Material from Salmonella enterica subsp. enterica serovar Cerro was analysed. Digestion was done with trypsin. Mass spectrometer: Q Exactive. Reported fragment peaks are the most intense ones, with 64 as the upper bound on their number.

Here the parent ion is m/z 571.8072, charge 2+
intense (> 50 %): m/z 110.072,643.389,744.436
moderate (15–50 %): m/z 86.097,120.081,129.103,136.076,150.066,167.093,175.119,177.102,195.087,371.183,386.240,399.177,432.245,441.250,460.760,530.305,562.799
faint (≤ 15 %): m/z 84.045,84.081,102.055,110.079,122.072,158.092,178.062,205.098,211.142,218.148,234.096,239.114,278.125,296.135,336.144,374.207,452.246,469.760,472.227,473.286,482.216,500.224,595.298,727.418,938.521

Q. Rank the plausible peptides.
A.
* GFGHTLGNALR (0.99)

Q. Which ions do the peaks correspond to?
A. {"175.119": "y1", "473.286": "y4", "530.305": "y5", "643.389": "y6", "744.436": "y7", "441.250": "y8++", "938.521": "y9", "469.760": "y9++", "205.098": "b2", "399.177": "b4", "500.224": "b5", "158.092": "y1-NH3", "727.418": "y7-NH3", "432.245": "y8-H2O++", "460.760": "y9-H2O++", "482.216": "b5-H2O", "595.298": "b6-H2O", "177.102": "a2", "371.183": "a4", "472.227": "a5", "562.799": "prec-H2O++", "167.093": "int GH-CO", "195.087": "int GH", "239.114": "int HT", "278.125": "int GHT-H2O", "296.135": "int GHT", "86.097": "imm(L/I)", "110.072": "imm(H)", "120.081": "imm(F)"}

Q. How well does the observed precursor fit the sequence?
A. Error +0.5 ppm vs. calculated m/z 571.8069.

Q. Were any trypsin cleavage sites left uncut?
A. The peptide contains none.